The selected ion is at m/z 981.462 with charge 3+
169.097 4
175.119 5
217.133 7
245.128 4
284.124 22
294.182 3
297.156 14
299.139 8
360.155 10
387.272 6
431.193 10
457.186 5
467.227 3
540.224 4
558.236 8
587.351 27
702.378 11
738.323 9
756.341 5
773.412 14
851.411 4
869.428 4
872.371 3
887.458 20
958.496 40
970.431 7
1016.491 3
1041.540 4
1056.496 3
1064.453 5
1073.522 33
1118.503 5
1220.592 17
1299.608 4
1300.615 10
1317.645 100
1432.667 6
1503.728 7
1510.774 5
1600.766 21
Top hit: YYPAQC[+57.0215]TPTIFPADPFDANADAEVLR
Estimated confidence: 0.99
Alternative assignments: nothing close
Bonds covered: 12 of 25
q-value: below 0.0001
Residues the ladder does not order: Y1-F11, P12-A13, A22-E23, V24-L25
Explained peaks: 1317.645 [y12] | 958.496 [y9] | 1073.522 [y10] | 587.351 [y5] | 284.124 [internal PAD] | 1600.766 [y15] | 887.458 [y8] | 1220.592 [y11] | 297.156 [internal PAQ] | 773.412 [y7] | 702.378 [y6] | 360.155 [internal DPF] | 431.193 [internal FPAD] | 1300.615 [y12-NH3] | 558.236 [internal PAQC[+57.0215]T] | 299.139 [a2] | 217.133 [internal FP-CO] | 1432.667 [y13] | 387.272 [y3] | 175.119 [y1] | 457.186 [internal PAQC[+57.0215]] | 1064.453 [b9-H2O] | 245.128 [internal FP] | 169.097 [internal PA] | 1056.496 [y10-NH3] | 294.182 [y5 2+]

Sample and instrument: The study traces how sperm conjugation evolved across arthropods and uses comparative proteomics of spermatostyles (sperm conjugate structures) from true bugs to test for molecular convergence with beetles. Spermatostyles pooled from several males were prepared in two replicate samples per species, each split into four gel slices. The sample: organism: Cuerna striata; material: spermatostyles (pooled from several males); extract: SDS-PAGE gel slice, in-gel tryptic digest; fraction: gel slice 3. Peptides were generated by digestion with trypsin. Measured on Orbitrap Fusion Lumos.